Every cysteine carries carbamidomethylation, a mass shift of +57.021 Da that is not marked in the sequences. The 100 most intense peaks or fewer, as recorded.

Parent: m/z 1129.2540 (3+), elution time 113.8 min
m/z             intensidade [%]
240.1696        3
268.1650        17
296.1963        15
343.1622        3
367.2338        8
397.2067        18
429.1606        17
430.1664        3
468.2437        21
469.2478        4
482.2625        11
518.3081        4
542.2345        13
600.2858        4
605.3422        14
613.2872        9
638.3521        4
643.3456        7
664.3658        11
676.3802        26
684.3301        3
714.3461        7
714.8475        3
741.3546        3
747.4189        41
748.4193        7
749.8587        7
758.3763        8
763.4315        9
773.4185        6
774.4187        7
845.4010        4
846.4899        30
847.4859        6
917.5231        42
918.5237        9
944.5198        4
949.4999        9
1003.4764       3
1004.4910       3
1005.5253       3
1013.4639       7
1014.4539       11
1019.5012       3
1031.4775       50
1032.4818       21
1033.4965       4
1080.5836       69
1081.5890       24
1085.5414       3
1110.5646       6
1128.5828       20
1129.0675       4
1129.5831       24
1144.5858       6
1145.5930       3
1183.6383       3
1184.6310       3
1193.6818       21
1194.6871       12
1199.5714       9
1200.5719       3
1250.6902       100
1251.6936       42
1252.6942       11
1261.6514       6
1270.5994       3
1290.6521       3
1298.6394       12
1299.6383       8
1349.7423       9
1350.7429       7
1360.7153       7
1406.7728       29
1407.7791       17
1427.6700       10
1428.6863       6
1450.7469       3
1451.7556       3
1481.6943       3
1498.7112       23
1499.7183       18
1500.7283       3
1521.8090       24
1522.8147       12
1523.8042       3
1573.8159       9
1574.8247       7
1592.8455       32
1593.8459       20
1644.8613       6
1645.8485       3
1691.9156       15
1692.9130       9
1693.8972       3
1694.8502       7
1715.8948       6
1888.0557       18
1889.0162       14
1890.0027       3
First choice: WSDTKGENIPAVEAPVVADGVGLYAVAASVIMR - 0.99
Mods: none
Theoretical neutral mass: 3384.7388 Da
Error: +0.4 ppm
From protein: Butyrophilin subfamily 3 member A3 (BTN3A3, O00478)
Protein's organism: Homo sapiens
What each peak is: y4 (518.3081), y5 (605.3422), y6 (676.3802), y7 (747.4189), y8 (846.4899), y9 (917.5231), y10 (1080.5836), y11 (1193.6818), y12 (1250.6902), y13 (1349.7423), y14 (1406.7728), y15 (1521.8090), y16 (1592.8455), y17 (1691.9156), y19 (1888.0557), y19²⁺ (944.5198), b9 (1031.4775), b11 (1199.5714), b11²⁺ (600.2858), b12 (1298.6394), b13 (1427.6700), b13²⁺ (714.3461), b14 (1498.7112), b14²⁺ (749.8587), b16 (1694.8502), b9-H2O (1013.4639), b9-NH3 (1014.4539), b14-NH3 (1481.6943), b14-NH3²⁺ (741.3546), b23-H2O²⁺ (1144.5858), b25-H2O²⁺ (1261.6514), a9 (1003.4764), internal PAV (268.1650), internal PVV (296.1963), internal VADG (343.1622), internal APVV (367.2338), internal PAVE (397.2067), internal PAVEA (468.2437), internal PVVAD (482.2625), internal PAVEA iso1 (469.2478), b13²⁺ iso1 (714.8475), y7 iso1 (748.4193), y8 iso1 (847.4859), y9 iso1 (918.5237), b9 iso1 (1032.4818), y10 iso1 (1081.5890), y11 iso1 (1194.6871), b11 iso1 (1200.5719), y12 iso1 (1251.6936), y12 iso2 (1252.6942), b12 iso1 (1299.6383), y13 iso1 (1350.7429), y14 iso1 (1407.7791), b14 iso1 (1499.7183), b14 iso2 (1500.7283), y15 iso1 (1522.8147), y16 iso1 (1593.8459), y17 iso1 (1692.9130)

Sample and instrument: The origin of the sample is Homo sapiens. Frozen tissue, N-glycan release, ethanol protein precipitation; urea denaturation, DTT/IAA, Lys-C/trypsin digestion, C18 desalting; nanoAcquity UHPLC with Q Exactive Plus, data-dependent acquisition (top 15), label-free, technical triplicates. Sample details: material: lung tissue; clinical group: adjacent non-malignant lung tissue; method: nanoLC-MS/MS, Q Exactive Plus, data-dependent, label-free. Proteins were cut into peptides with trypsin. Acquired with HCD fragmentation.